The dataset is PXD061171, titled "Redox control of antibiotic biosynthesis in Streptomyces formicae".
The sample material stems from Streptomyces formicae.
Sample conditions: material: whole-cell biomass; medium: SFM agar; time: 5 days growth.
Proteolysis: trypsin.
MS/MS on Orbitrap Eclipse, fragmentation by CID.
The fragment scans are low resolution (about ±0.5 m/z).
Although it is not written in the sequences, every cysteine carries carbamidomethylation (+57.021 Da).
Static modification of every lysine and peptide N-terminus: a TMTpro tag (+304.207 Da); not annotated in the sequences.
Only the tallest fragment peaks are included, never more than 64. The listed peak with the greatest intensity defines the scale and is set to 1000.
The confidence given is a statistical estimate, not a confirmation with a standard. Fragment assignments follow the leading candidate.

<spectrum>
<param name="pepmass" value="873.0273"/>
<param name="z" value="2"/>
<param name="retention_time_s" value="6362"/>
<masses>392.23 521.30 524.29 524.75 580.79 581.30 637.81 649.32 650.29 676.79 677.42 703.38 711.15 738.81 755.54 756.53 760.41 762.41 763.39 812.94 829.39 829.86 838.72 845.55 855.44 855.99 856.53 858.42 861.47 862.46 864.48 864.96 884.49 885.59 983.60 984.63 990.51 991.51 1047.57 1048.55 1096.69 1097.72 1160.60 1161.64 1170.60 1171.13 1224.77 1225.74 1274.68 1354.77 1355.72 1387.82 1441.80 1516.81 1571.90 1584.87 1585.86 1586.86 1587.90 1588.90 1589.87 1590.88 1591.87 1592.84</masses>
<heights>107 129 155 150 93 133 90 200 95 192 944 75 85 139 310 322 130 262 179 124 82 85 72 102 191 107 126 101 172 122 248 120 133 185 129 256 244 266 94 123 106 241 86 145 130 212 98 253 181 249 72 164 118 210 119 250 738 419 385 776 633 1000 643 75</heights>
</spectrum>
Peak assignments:
- y7, 755.54
- y8 +E, 884.49
- y9 +V, 983.60
- y10 +L, 1096.69
- y11 +Q, 1224.77
- y12^2 +E, 677.42
- b1 +S, 392.23
- b2 +E, 521.30
- b3 +Q, 649.32
- b4 +L, 762.41
- b5 +V, 861.47
- b6 +E, 990.51
- b7 +G, 1047.57
- b8 +L, 1160.60
- b3 isotope, 650.29
- b5 isotope, 862.46
Assignment: SEQLVEGLLLLAR
Estimated confidence: 0.99
Modifications: only the fixed ones | Formula: C72[13C]7H138N18[15N]2O23 | Precursor mass error: -1.1 ppm | Share of listed intensity explained: 23% | Bonds covered: 8 of 12 | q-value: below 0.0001